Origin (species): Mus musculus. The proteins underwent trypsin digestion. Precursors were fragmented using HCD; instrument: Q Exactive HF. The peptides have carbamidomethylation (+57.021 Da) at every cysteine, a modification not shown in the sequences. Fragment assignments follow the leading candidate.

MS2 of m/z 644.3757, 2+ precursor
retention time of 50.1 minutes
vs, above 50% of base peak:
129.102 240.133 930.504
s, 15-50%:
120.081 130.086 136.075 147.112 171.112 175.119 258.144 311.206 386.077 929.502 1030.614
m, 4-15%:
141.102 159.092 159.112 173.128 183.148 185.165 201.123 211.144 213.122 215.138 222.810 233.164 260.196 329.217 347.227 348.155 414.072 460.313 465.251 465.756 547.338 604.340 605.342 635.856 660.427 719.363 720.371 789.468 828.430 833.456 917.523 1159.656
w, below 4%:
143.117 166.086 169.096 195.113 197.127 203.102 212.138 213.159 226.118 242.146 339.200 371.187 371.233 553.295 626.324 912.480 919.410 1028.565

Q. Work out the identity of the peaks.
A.
| m/z | ion |
|---|---|
| 147.112 | y1 |
| 260.196 | y2 |
| 347.227 | y3 |
| 460.313 | y4 |
| 547.338 | y5 |
| 660.427 | y6 |
| 789.468 | y7 |
| 917.523 | y8 |
| 1030.614 | y9 |
| 1159.656 | y10 |
| 258.144 | b2 |
| 371.233 | b3 |
| 828.430 | b7 |
| 1028.565 | b9 |
| 129.102 | y1-H2O |
| 130.086 | y1-NH3 |
| 329.217 | y3-H2O |
| 240.133 | b2-H2O |
| 635.856 | precursor-NH3 2+ |

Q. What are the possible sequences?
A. KELQELSLSIK (prob. 99%)

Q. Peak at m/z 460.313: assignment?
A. Assignment for m/z 460.313: y4, i.e. the last 4 residues (LSIK), charge 1+.